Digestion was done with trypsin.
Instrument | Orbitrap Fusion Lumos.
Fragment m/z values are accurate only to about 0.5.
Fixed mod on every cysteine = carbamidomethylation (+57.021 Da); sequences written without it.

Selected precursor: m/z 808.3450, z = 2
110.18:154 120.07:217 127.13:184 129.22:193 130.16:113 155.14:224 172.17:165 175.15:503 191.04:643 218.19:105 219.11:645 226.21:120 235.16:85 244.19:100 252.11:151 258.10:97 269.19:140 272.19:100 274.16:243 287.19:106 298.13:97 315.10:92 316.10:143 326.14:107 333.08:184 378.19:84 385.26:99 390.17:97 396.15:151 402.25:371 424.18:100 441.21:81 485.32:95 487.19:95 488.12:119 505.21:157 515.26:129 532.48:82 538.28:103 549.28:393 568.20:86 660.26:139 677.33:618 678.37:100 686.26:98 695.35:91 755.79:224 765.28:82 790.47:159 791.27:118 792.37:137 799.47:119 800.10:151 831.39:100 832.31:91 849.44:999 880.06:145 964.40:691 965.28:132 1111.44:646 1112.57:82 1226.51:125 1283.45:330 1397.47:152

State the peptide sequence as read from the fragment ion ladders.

The precursor at m/z 808.3450 with charge 2+ has a neutral mass of 1614.675 Da.

y ladder, read from the C-terminal end, beginning with water plus a proton (19.018):
y1 175.15: +156.13 = R
y2 274.16: +99.01 = V
y3 402.25: +128.09 = K/Q
y4 549.28: +147.03 = F
y5 677.33: +128.05 = K/Q
y6 792.37: +115.04 = D
y7 849.44: +57.07 = G
y8 964.40: +114.96 = D
y9 1111.44: +147.04 = F
y10 1226.51: +115.07 = D
y11 1283.45: +56.94 = G
y12 1397.47: +114.02 = N
Step from the final y ion to the whole peptide (MH+): 218.21 = a mass that would fit A + F, or A + M(+15.99), or M + S

b-ion ladder, read starting at the N-terminus, from a single proton (1.007):
b2 219.11: +218.10 = a mass that would fit A + F, or A + M(+15.99), or M + S
b3 333.08: +113.97 = N
b4 390.17: +57.09 = G
b5 505.21: +115.04 = D

That gives {218.10}NGDFDGD(K/Q)F(K/Q)VR; these steps do not settle the rest.

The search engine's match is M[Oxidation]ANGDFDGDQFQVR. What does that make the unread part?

M[Oxidation]A weighs 218.073, for the gap of 218.10.
Whole peptide: calculated 1614.673 Da, measured 1614.675.

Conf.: very strong, 99%
Fragment annotation: {"849.44": "y7", "964.40": "y8", "1111.44": "y9", "219.11": "b2", "191.04": "a2", "677.33": "y5", "175.15": "y1", "549.28": "y4", "402.25": "y3", "1283.45": "y11", "274.16": "y2", "120.07": "imm(F)", "333.08": "b3", "505.21": "b5", "1397.47": "y12", "316.10": "b3-NH3", "660.26": "y5-NH3", "792.37": "y6", "965.28": "y8 13C", "1226.51": "y10", "488.12": "b5-NH3", "799.47": "precursor-H2O²⁺", "831.39": "y7-H2O", "678.37": "y5 13C", "385.26": "y3-NH3", "390.17": "b4", "487.19": "b5-H2O", "315.10": "b3-H2O", "1112.57": "y9 13C"}